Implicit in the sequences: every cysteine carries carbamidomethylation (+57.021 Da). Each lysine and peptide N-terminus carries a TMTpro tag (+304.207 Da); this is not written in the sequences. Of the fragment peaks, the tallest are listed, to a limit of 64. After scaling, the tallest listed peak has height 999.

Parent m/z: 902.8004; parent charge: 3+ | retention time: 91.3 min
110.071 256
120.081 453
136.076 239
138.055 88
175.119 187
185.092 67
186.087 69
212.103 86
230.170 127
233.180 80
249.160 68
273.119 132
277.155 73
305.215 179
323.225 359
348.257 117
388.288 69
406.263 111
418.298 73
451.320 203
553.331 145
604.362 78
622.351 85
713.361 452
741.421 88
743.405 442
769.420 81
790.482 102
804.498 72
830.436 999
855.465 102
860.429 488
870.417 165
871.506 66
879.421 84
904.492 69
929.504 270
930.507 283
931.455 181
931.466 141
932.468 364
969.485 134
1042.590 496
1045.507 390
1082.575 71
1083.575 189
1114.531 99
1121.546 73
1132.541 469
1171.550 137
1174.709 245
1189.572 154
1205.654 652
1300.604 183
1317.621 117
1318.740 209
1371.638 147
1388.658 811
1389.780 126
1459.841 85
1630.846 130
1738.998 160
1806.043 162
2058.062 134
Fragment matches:
120.081	Imm-F
136.076	Imm-Y
175.119	y1
185.092	int SP
186.087	int AN
249.160	int LY-CO
273.119	int ANS
277.155	int LY
305.215	tag ion
406.263	b1
553.331	b2
713.361	b3
743.405	y6
830.436	y7
860.429	b4
929.504	y8
930.507	y8 iso1
931.466	b5
1042.590	y9
1045.507	b6
1114.531	b7-H2O
1132.541	b7
1171.550	b8-H2O
1189.572	b8
1205.654	y10
1300.604	b9-NH3
1317.621	b9
1318.740	y11
1371.638	b10-NH3
1388.658	b10
1389.780	y12
Candidates: {"TFCFANSGQALYLVSPTEIQR": 0.99}
Modifications: only the fixed ones | Formula: C115[13C]7H189N29[15N]2O36S | Precursor mass error: -0.5 ppm | Explained intensity: 67% | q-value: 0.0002 | Source protein: Syntaxin-binding protein 5 (Stxbp5, Q9WU70) | Precursor neutral mass: 2705.379 Da

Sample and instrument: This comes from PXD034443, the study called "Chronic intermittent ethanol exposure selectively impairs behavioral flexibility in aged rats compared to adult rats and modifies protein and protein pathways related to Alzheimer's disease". Sample: Rattus norvegicus. Enzyme used for proteolysis: trypsin. The experiment used Q Exactive HF as its mass spectrometer.